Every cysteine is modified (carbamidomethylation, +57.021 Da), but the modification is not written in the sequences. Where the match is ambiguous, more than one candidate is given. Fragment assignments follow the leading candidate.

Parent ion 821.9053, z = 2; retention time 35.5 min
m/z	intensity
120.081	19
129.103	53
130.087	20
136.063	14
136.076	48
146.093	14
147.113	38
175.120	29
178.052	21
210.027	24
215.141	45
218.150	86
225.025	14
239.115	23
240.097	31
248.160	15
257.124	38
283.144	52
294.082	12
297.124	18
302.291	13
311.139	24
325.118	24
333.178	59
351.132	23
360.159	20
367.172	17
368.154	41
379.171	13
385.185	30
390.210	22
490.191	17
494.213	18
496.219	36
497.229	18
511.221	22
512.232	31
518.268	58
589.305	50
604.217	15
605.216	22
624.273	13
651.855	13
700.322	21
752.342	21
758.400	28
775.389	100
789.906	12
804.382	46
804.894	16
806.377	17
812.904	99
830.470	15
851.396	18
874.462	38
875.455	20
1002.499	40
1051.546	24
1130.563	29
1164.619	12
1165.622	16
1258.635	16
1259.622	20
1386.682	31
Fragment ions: 175.120 [y1 +R], 390.210 [y4 +GSA], 518.268 [y6 +GA], 589.305 [y7 +A], 775.389 [y8 +W], 874.462 [y9 +V], 1002.499 [y10 +Q], 1130.563 [y11 +Q], 1258.635 [y12 +Q], 1386.682 [y13 +Q], 257.124 [b2 +QQ], 385.185 [b3 +Q], 239.115 [b2-H2O], 240.097 [b2-NH3], 367.172 [b3-H2O], 368.154 [b3-NH3], 496.219 [b4-NH3], 624.273 [b5-NH3], 752.342 [b6-NH3], 851.396 [b7-NH3], 812.904 [precursor-H2O²⁺]
Matches:
1. QQQQQQVWAGAGSAR, 99%
Theoretical neutral mass: 1641.7972 Da | Error: -0.7 ppm | Protein match: Ammonium transporter (Amt1:9, D8LEG5) | Protein positions: 606-620 | Organism: Ectocarpus siliculosus | Measured neutral mass: 1641.796 Da

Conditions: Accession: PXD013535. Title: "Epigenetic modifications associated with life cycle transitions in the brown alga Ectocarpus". Origin (species): Ectocarpus siliculosus. Recorded for this sample: strain: Ec32; material: histones from isolated nuclei; extract: acid-extracted histones, SDS-PAGE gel band, protease digest. Enzyme: trypsin. The peptide ions were fragmented by HCD; the mass spectrometer was Q Exactive HF-X.